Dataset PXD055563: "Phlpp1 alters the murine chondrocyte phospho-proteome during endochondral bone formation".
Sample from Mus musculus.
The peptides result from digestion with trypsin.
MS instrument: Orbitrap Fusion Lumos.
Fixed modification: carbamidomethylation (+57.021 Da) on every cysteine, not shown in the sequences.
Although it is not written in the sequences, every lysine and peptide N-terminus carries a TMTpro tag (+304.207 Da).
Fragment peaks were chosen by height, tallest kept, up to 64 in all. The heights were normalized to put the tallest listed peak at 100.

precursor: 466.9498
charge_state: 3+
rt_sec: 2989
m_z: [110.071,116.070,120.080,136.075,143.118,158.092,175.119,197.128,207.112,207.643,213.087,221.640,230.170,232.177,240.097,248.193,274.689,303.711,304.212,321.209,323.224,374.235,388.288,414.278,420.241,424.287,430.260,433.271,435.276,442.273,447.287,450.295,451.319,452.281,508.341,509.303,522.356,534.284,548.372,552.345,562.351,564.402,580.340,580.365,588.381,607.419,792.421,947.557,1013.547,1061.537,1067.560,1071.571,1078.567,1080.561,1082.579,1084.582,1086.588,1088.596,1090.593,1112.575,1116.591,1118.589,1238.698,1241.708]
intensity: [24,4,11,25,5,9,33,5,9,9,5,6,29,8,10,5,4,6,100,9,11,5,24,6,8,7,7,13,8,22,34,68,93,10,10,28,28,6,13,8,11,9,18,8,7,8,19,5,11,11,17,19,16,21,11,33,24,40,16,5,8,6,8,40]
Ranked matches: {"FGAPDKR": "very likely, 90%"}
Formula: C51[13C]14H105N13[15N]4O16
Calculated mass: 1397.8276 Da
Bond coverage: 5 of 6
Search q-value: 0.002
From protein: Protein PRRC2A (Prrc2a, Q7TSC1)
Taxon: Mus musculus
Order not shown by the fragments: P4-D5
Assignments: Imm-F at 120.080, y1-17 at 158.092, y1 at 175.119, y2(2+) at 304.212, a1 at 424.287, b1 at 452.281, b2 at 509.303, a3 at 552.345, b3 at 580.340, y2 at 607.419, b5 at 792.421, y6 at 947.557